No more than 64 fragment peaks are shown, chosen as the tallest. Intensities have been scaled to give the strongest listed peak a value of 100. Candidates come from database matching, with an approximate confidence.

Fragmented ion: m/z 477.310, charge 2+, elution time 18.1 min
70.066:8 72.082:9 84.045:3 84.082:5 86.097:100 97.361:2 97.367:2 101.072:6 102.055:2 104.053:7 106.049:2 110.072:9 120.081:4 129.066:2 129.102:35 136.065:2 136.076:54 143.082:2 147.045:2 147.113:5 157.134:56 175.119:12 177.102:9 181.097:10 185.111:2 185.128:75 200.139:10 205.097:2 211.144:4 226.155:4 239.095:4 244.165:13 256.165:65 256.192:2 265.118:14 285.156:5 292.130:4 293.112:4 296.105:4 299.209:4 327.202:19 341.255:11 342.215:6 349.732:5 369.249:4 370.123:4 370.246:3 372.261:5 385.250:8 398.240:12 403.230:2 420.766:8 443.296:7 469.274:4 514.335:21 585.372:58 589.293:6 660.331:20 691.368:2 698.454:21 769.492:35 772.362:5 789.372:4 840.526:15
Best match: IAAIAAAKPK 0.99
Mods: none | Chemical formula: C44H80N12O11 | Calculated mass: 952.6070 Da | Backbone bonds with an ion: 9 of 9 | From protein: NAD(P) transhydrogenase subunit alpha (Pden_4048, A1B9C0) | Residues: 380-389 | Taxon: Paracoccus denitrificans
Assigned peaks: [(70.066, "Imm-P"), (84.082, "Imm-K-NH3"), (86.097, "Imm-L/I"), (129.102, "y1-H2O"), (143.082, "internal-AA"), (147.113, "y1"), (157.134, "a2"), (185.128, "b2"), (200.139, "internal-AK"), (226.155, "y2-H2O"), (244.165, "y2"), (256.165, "b3"), (327.202, "internal-AAIA"), (341.255, "a4"), (342.215, "internal-AAAK"), (349.732, "y7^2"), (369.249, "b4"), (372.261, "y3"), (385.250, "y8^2"), (420.766, "y9^2"), (443.296, "y4"), (514.335, "y5"), (585.372, "y6"), (698.454, "y7"), (769.492, "y8"), (840.526, "y9")]

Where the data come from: The biological material was derived from Paracoccus denitrificans SD1. Sample details: material: cells. The enzyme used for digestion was trypsin. These are HCD spectra acquired on Orbitrap Exploris 480.